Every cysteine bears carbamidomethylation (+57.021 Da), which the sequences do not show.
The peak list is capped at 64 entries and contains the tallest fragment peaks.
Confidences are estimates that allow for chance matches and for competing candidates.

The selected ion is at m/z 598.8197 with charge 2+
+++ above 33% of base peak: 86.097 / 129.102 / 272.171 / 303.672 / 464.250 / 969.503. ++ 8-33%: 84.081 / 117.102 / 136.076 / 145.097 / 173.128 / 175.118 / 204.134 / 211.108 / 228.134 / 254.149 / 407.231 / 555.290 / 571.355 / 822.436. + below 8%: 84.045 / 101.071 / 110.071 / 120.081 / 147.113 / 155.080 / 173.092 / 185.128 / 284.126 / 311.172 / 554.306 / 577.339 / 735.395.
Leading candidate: VQFSSAIGPYK
How sure: 99%
Elemental formula: C56H85N13O16
Calculated mass: 1195.6237 Da
Share of listed intensity explained: 54%
Cleavages seen: 6 of 10
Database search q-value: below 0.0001
Taxon: Streptococcus mutans
Measured neutral mass: 1195.625 Da
Order not shown by the fragments: V1-Q2, S4-A6, P9-Y10
Peak assignments: 86.097 is imm L/I, 969.503 is y9, 129.102 is y1-H2O, 464.250 is y4, 136.076 is imm Y, 228.134 is b2, 84.081 is imm K-NH3, 822.436 is y8, 407.231 is y3, 211.108 is b2-NH3, 185.128 is int. AI, 84.045 is imm Q-NH3, 120.081 is imm F, 147.113 is y1, 577.339 is y5, 101.071 is imm Q, 155.080 is int. GP

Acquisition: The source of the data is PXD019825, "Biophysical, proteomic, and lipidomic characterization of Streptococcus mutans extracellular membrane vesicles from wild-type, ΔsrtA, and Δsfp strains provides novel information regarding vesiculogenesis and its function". The sample under study is from Streptococcus mutans serotype C. Recorded for this sample: material: cytoplasmic membrane; medium: Terleckyj defined medium; genotype: wild type. Digest: trypsin. Acquisition instrument: Q Exactive HF.